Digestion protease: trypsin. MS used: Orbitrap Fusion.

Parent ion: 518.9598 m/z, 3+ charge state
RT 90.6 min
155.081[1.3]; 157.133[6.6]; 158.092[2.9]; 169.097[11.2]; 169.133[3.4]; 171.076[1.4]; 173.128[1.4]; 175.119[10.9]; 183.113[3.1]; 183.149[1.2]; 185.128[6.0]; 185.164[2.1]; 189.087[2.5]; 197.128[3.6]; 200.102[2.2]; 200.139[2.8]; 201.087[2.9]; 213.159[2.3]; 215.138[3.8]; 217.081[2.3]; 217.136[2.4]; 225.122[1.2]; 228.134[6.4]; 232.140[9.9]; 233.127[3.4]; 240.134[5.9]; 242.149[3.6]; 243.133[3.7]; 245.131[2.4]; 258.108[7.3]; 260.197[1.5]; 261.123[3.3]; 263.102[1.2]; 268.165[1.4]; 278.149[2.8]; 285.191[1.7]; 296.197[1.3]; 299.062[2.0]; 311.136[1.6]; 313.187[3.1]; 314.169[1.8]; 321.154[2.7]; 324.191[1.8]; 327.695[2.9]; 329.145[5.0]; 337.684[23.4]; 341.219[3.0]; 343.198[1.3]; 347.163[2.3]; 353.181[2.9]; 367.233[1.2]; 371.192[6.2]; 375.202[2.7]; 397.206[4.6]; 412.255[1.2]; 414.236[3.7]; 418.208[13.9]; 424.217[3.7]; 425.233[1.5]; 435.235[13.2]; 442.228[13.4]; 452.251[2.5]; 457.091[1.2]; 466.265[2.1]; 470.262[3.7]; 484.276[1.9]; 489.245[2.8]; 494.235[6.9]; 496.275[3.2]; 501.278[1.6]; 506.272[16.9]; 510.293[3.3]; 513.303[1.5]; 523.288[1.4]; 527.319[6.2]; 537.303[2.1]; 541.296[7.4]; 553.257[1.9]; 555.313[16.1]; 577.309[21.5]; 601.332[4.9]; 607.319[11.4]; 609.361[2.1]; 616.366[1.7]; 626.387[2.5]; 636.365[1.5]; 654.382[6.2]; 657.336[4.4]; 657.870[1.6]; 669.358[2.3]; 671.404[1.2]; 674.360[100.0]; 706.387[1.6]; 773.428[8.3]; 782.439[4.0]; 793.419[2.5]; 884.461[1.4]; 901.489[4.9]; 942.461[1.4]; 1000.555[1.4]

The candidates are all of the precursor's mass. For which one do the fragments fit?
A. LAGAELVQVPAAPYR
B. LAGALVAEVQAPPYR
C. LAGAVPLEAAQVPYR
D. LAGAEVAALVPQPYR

LAGAELVQVPAAPYR, choice A. Matched ions (b and y): 16 for A, 5 for B, 6 for C and 7 for D.

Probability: 99%
Fragment assignments: 157.13 = a2+, 158.09 = y1-NH3+, 169.10 = internal PA, 169.13 = internal VP-CO, 175.12 = y1+, 185.13 = b2+, 185.16 = internal LV-CO, 197.13 = internal VP, 200.10 = internal AGA, 200.14 = internal VQ-CO, 201.09 = internal AE, 213.16 = internal LV, 215.14 = internal EL-CO, 225.12 = internal EL-H2O, 228.13 = internal VQ, 233.13 = internal PY-CO, 240.13 = internal PAA, 242.15 = b3+, 243.13 = internal EL, 258.11 = internal GAE, 261.12 = internal PY, 268.17 = internal VPA, 285.19 = a4+, 313.19 = b4+, 314.17 = internal AEL, 321.15 = y2-NH3+, 329.15 = internal AGAE, 337.68 = y6++, 341.22 = internal LVQ, 371.19 = internal GAEL, 414.24 = a5+, 418.21 = y3-NH3+, 424.22 = b5-H2O+, 435.24 = y3+, 442.23 = b5+, 470.26 = internal ELVQ, 489.25 = y4-NH3+, 506.27 = y4+, 527.32 = a6+, 537.30 = b6-H2O+, 555.31 = b6+, 577.31 = y5+, 626.39 = a7+, 636.37 = b7-H2O+, 654.38 = b7+, 657.34 = y6-NH3+, 674.36 = y6+, 773.43 = y7+, 782.44 = b8+, 884.46 = y8-NH3+, 901.49 = y8+, 1000.56 = y9+
Another precursor seems to contribute: AGFDTSGQSVLFDGR, charge 3, m/z 519.58; its peaks: 232.14 = y2+, 494.24 = y4+, 607.32 = y5+, 706.39 = y6+, 793.42 = y7+